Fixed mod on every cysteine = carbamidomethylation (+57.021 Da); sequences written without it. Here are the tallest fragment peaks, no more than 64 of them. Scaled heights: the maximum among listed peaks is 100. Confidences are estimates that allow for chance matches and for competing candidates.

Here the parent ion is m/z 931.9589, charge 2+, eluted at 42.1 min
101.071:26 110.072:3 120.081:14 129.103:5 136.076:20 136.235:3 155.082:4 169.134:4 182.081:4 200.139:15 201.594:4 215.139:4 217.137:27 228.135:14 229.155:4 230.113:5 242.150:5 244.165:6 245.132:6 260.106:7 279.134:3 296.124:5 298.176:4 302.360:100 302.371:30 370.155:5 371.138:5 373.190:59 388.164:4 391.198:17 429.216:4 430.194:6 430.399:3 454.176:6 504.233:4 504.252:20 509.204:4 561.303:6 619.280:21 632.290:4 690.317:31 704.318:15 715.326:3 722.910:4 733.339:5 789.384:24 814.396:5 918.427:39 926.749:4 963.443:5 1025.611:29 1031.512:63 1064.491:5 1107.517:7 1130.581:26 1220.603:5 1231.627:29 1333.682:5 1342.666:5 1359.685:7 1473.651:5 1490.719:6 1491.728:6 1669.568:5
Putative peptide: MIQMQTVLEVADNSGAR, very high, 99%
Modifications: none
Calculated mass: 1861.9026 Da
Error: +0.3 ppm
Share of listed intensity explained: 52%
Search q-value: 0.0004
From protein: Large ribosomal subunit protein uL14 (rplN, Q5ZYN3)
Organism: Legionella pneumophila
Observed mass: 1861.903 Da
Labelled peaks:
- 1031.512: y10
- 373.190: b3
- 918.427: y9
- 690.317: y7
- 1231.627: y12
- 217.137: a2
- 101.071: imm(Q)
- 1130.581: y11
- 789.384: y8
- 619.280: y6
- 504.252: y5
- 260.106: int. QM
- 1491.728: y14 M+1
- 1490.719: y14
- 245.132: b2
- 1342.666: y13-NH3
- 242.150: int. IQ
- 814.396: b7-H2O
- 230.113: int. QT
- 733.339: b6
- 388.164: int. QMQ
- 504.233: b4
- 632.290: b5
- 715.326: b6-H2O

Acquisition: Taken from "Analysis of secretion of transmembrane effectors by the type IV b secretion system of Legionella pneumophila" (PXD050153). This one is from Legionella pneumophila. Proteolysis was carried out with trypsin. Instrument: Q Exactive, HCD.